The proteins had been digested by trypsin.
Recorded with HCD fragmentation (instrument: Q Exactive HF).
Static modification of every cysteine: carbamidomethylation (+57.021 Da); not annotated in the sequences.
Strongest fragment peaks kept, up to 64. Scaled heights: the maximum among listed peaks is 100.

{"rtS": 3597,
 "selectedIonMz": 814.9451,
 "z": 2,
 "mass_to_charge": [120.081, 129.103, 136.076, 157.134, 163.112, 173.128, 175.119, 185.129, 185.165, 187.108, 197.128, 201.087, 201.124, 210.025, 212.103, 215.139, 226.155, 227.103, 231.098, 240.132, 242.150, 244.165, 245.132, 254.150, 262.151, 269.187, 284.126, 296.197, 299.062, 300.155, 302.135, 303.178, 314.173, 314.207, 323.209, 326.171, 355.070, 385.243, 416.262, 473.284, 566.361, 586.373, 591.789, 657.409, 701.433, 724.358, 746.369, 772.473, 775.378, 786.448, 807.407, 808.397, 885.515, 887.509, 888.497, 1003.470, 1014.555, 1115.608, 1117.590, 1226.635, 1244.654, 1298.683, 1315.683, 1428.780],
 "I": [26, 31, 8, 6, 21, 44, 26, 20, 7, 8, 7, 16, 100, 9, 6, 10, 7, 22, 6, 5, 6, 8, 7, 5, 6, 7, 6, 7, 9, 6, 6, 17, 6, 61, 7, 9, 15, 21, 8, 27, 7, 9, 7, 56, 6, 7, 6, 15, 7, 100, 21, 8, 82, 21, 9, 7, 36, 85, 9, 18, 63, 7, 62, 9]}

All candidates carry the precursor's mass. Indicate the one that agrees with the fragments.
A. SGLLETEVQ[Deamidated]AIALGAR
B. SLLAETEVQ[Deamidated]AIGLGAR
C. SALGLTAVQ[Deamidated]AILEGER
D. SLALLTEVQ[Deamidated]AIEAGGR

SLLAETEVQ[Deamidated]AIGLGAR, option B.

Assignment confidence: confident, 99%
Annotation:
m/z 157.134: internal LA-28
m/z 173.128: a2
m/z 175.119: y1
m/z 185.129: internal LA
m/z 201.087: internal AE
m/z 201.124: b2
m/z 231.098: internal ET
m/z 242.150: internal AIG
m/z 284.126: internal AET-18
m/z 296.197: b3-18
m/z 300.155: internal VQ[Deamidated]A
m/z 302.135: internal AET
m/z 303.178: y3
m/z 314.173: internal LAE
m/z 314.207: b3
m/z 385.243: b4
m/z 416.262: y4
m/z 473.284: y5
m/z 586.373: y6
m/z 657.409: y7
m/z 786.448: y8
m/z 885.515: y9
m/z 1014.555: y10
m/z 1115.608: y11
m/z 1226.635: y12-18
m/z 1244.654: y12
m/z 1315.683: y13
m/z 1428.780: y14